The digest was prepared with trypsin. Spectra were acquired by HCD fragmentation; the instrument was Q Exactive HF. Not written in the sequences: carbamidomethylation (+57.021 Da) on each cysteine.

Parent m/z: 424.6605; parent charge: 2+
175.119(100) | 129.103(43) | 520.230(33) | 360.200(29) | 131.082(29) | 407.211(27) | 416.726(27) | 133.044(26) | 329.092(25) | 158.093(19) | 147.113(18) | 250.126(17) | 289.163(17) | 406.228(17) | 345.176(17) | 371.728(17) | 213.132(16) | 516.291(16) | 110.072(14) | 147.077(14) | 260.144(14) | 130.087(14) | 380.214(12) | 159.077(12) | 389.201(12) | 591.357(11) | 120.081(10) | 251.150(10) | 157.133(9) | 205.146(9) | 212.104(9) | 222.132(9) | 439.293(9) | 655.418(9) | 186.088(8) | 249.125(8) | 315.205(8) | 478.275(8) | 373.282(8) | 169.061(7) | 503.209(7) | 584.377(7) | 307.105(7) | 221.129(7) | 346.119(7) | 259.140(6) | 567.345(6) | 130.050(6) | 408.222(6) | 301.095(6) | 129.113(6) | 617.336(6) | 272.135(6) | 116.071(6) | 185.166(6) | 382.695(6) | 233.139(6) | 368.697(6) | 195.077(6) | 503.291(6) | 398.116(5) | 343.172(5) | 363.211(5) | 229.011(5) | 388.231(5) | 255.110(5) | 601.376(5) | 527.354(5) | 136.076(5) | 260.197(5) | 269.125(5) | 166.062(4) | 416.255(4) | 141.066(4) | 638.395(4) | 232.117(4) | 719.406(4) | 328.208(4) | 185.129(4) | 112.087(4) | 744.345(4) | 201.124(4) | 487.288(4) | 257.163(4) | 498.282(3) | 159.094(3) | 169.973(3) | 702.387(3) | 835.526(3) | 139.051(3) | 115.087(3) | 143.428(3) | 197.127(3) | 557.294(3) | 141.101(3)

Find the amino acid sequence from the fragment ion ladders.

Converting the precursor at m/z 424.6605 (2+) to neutral mass gives 847.306 Da.

y ions in order from the C-terminus, measured from water plus a proton (19.018):
y1 175.119: +156.101 = R
y2 289.163: +114.044 = N
y3 360.200: +71.037 = A
y4 520.230: +160.030 = C(+57.02)
From the last y ion to the intact peptide (MH+): 328.08 = an open gap

The b series is read from the N-terminus and starts from a proton (1.007):
b ion 169.061: +168.054 = an open gap
b ion 329.092: +160.031 = C(+57.02)

Together the steps give [168.054 Da]CCANR, with each open stretch written as its mass.

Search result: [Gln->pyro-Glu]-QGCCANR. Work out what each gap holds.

- [Gln->pyro-Glu]-QG: calculated 168.053, observed 168.054
Calculated mass 847.307 Da; observed 847.306 Da.

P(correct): 95%
Explained peaks:
y1	175.119
y2	289.163
y3	360.200
y4	520.230
b2	169.061
b3	329.092
y1-NH3	158.093
y2-NH3	272.135
y3-NH3	343.172
y4-NH3	503.209
a2	141.066
a3	301.095
internal-CAN	346.119
imm R-NH3	112.087
imm R	129.113
imm C(cam)	133.044
y1-NH3+i	159.094